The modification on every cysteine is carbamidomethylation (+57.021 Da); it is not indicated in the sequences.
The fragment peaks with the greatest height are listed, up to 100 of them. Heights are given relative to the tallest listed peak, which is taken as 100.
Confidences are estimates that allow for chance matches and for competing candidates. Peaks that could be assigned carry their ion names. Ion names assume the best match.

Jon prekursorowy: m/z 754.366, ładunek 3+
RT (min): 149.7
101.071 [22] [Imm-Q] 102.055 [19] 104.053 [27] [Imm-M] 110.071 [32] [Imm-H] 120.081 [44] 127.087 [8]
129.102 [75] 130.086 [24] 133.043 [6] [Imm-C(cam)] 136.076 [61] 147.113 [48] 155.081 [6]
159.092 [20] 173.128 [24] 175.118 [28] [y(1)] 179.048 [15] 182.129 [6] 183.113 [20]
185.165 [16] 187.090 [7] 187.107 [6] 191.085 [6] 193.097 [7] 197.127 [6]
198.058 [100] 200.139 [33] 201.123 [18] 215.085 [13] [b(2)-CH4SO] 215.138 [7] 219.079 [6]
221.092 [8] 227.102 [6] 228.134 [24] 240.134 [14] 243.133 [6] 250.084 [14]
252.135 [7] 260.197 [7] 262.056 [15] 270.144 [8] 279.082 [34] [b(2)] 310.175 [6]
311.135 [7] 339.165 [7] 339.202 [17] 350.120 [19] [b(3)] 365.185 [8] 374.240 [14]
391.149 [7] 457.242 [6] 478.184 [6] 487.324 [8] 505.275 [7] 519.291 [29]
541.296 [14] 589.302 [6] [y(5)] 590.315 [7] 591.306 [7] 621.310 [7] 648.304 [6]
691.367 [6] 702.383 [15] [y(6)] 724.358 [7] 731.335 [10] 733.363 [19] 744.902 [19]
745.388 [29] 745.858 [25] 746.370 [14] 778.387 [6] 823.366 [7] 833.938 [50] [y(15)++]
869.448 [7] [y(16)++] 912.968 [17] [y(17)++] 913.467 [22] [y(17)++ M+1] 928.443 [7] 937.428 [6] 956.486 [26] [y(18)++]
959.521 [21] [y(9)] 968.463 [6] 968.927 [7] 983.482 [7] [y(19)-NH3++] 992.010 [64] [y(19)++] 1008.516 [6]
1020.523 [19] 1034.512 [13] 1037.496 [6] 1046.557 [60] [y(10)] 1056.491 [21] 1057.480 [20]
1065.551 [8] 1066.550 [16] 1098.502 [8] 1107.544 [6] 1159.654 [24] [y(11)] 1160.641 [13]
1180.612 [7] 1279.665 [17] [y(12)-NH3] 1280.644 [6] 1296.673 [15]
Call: MM[+15.9949]ASSAPLCHLSGTVLQQGTR
Estimated confidence: likely
Not ruled out: M[+15.9949]MASSAPLCHLSGTVLQQGTR (unlikely)
Organism: Homo sapiens
Neutral mass: 2260.076 Da

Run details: The sample is from Homo sapiens. Protease for the digest: trypsin. Fragmentation mode: HCD.